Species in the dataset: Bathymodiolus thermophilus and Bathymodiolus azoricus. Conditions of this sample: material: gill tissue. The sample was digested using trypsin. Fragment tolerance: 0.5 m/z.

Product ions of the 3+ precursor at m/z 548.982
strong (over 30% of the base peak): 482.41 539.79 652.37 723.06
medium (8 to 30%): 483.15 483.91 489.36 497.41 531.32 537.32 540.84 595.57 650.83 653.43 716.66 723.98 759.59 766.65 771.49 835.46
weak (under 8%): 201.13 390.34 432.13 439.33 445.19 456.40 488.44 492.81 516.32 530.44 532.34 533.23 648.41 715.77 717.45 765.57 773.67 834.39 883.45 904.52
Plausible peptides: {"VDKIVGPGNIYVATAK": 0.99}
Formula: C75H125N19O22
Monoisotopic mass: 1643.9247 Da
Backbone bonds with an ion: 7 of 15
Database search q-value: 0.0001
Neutral mass: 1643.924 Da
Stretches of unproven order: D2-I4, V5-G8, A13-K16
Ions assigned:
y2-NH3: 201.13
y4: 390.34
b4-NH3: 439.33
b4: 456.40
b10-H2O^2: 488.44
y5: 489.36
b10^2: 497.41
y12^2: 595.57
y6: 652.37
y6+i: 653.43
y7: 765.57
b8: 766.65
y15^2: 773.67